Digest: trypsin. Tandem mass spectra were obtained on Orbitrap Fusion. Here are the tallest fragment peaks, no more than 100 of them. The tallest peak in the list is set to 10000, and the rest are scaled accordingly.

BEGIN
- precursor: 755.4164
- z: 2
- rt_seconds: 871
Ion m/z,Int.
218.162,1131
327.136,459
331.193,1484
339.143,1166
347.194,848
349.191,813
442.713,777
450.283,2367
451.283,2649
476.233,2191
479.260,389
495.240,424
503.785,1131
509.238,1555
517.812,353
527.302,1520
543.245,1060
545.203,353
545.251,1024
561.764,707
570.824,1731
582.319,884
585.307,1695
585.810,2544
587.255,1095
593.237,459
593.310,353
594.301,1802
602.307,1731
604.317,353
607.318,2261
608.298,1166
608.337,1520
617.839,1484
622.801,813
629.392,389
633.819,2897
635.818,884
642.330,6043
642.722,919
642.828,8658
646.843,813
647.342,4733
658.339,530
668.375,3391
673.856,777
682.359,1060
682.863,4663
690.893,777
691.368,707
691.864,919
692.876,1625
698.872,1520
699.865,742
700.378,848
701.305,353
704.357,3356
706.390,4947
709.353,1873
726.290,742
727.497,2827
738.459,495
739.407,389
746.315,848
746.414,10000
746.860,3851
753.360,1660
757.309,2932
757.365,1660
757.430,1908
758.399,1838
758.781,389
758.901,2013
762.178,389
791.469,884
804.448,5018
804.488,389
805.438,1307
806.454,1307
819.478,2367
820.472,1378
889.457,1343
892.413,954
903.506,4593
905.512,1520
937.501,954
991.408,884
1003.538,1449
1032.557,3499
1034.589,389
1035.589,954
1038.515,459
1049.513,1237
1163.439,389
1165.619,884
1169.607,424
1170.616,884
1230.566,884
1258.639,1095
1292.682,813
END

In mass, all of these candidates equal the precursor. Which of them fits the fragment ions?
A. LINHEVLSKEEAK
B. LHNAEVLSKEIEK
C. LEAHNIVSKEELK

Pick A, LINHEVLSKEEAK.

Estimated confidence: confident, 99%
What each peak is: {"y3+": 347.19, "y4+": 476.23, "HEVL internal": 479.26, "b9++": 517.81, "b10++": 582.32, "y10++": 585.31, "b5+": 607.32, "y11-NH3++": 633.82, "y11++": 642.33, "y11++ iso1": 642.83, "b11++": 646.84, "b12-NH3++": 673.86, "b12++": 682.36, "y6+": 691.37, "y12++": 698.87, "b6+": 706.39, "precursor-H2O++": 746.41, "a7+": 791.47, "y7+": 804.45, "b7+": 819.48, "y8+": 903.51, "y9+": 1032.56, "b9+": 1034.59, "y10+": 1169.61, "b11+": 1292.68}